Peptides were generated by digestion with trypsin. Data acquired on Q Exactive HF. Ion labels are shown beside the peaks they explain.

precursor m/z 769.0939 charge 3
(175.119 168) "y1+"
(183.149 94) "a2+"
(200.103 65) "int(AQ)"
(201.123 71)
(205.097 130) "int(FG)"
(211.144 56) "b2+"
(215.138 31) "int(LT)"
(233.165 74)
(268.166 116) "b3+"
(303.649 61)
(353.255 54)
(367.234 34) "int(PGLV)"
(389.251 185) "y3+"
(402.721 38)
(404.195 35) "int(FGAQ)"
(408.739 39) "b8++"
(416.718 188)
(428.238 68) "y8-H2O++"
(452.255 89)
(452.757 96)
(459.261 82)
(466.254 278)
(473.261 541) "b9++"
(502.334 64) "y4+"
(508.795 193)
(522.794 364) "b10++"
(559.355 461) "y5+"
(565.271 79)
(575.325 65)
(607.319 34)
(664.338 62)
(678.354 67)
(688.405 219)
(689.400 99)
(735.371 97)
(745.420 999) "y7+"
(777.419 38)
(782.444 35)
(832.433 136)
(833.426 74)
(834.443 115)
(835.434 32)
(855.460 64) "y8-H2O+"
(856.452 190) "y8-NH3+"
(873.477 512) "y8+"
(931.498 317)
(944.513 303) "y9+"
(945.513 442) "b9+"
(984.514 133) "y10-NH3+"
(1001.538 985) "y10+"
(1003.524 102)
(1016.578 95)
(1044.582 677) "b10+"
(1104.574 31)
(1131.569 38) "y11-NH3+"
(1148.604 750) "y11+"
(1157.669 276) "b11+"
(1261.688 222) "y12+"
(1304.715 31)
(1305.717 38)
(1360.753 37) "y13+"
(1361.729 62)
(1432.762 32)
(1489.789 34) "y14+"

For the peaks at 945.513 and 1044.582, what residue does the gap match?
The gap comes to 99.069. The residue that fits is valine (V), residue mass 99.068.

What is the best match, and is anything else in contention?
#1 LPGLVAHQEVIFGAQGEGLTLR (confidence 99%)

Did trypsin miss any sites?
None.

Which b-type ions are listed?
b2, b3, b8, b9, b10 and b11.

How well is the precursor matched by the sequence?
Referenced to the computed m/z of 769.0936, the error is +0.4 ppm.